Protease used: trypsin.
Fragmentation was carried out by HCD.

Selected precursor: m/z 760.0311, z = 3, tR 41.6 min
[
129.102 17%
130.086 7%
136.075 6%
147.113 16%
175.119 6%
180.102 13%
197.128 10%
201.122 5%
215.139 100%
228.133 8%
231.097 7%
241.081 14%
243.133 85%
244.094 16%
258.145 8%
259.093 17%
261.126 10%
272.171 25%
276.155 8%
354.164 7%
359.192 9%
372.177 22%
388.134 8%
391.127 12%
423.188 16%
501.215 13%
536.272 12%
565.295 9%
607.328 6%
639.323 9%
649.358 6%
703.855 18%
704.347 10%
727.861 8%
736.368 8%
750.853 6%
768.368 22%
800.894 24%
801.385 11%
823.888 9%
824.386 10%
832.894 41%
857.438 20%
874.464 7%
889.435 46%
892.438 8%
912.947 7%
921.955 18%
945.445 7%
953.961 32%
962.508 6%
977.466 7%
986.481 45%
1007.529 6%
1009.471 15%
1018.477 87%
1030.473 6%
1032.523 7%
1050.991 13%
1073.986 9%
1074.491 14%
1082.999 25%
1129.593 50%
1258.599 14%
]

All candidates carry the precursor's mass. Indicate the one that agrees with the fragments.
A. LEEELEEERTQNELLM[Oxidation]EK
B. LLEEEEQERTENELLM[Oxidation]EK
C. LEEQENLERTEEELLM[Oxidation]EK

The answer is A.

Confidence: 0.99
Peak annotations: 129.102 (y1-H2O) | 130.086 (y1-NH3) | 147.113 (y1) | 215.139 (a2) | 231.097 (internal EE-CO) | 241.081 (internal EE-H2O) | 243.133 (b2) | 244.094 (internal NE) | 258.145 (y2-H2O) | 259.093 (internal EE) | 261.126 (internal LM[Oxidation]) | 276.155 (y2) | 354.164 (b3-H2O) | 359.192 (y3-CH4SO) | 372.177 (b3) | 388.134 (internal EEE) | 423.188 (y3) | 501.215 (b4) | 536.272 (y4) | 607.328 (y10-CH4SO^2) | 639.323 (y10^2) | 649.358 (y5) | 703.855 (y11^2) | 736.368 (y12-CH4SO^2) | 750.853 (b12^2) | 768.368 (y12^2) | 800.894 (y13-CH4SO^2) | 823.888 (y13-H2O^2) | 824.386 (y13-NH3^2) | 832.894 (y13^2) | 857.438 (y14-CH4SO^2) | 889.435 (y14^2) | 892.438 (y7) | 921.955 (y15-CH4SO^2) | 945.445 (y15-NH3^2) | 953.961 (y15^2) | 986.481 (y16-CH4SO^2) | 1009.471 (y16-H2O^2) | 1018.477 (y16^2) | 1073.986 (y17-H2O^2) | 1074.491 (y17-NH3^2) | 1082.999 (y17^2) | 1258.599 (b10)